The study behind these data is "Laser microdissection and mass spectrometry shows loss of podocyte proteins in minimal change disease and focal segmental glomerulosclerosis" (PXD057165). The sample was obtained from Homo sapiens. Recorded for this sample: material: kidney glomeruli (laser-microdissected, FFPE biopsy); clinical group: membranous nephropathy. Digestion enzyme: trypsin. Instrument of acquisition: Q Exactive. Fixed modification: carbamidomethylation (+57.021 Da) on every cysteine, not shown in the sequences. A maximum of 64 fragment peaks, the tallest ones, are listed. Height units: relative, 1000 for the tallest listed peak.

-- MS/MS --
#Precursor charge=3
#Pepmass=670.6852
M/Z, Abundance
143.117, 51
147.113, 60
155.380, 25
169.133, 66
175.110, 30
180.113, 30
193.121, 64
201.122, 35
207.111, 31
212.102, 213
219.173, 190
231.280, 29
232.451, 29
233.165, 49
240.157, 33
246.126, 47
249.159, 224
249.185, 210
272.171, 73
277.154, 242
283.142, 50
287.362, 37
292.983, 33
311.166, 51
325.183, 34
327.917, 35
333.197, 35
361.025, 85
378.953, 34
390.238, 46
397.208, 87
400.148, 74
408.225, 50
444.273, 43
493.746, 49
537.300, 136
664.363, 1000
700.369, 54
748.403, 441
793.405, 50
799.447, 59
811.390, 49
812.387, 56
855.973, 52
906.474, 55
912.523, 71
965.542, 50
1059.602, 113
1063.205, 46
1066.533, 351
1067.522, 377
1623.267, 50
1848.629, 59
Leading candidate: YLIFPNPVCLEPGISYK
Confidence: 99%
Formula: C96H144N20O25S
Calculated mass: 2009.0332 Da
Mass error: +0.3 ppm
Intensity explained: 53%
Protein's organism: Homo sapiens
Neutral mass: 2009.034 Da
Residues whose order the peaks leave open: Y1-L2, P5-N6, P7-V8, C9-L10, P12-I14, S15-Y16
Explained peaks: y1 (147.113), IS internal (201.122), PN internal (212.102), a2 (249.159), b2 (277.154), b3 (390.238), y3 (397.208), PNPV internal (408.225), b4 (537.300), y6 (664.363), b6 (748.403), y7 (793.405), y9 (1066.533)